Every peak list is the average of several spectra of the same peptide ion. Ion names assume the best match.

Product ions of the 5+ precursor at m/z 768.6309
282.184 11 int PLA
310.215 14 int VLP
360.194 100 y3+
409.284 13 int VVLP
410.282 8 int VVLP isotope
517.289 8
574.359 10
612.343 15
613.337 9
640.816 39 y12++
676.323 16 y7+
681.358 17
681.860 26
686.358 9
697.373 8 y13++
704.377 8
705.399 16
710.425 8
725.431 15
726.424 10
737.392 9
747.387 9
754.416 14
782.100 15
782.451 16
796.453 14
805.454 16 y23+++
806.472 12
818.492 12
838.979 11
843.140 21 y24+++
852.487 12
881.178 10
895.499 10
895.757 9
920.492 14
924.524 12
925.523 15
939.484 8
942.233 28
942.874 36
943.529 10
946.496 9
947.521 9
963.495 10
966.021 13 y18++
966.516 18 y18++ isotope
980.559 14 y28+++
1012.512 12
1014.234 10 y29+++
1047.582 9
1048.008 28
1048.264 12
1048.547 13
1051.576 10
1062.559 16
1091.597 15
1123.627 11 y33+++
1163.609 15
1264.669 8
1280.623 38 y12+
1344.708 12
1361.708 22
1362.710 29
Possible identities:
#1 IFPLAGVTTN(+0.98)PSIIAVGKKPLEVVLPQLHEAMGGQGR	probable, 90%
Modified residues: deamidation on N10
Chemical formula: C174H288N46O49S
Calculated mass: 3838.1179 Da
Bonds covered: 10 of 36
Order not shown by the fragments: I1-L4, A5-T8, N10-I13, A15-K19, P20-V24, P26-E30, A31-G34, Q35-R37

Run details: The analysed material came from Escherichia coli. Fragmentation method: HCD.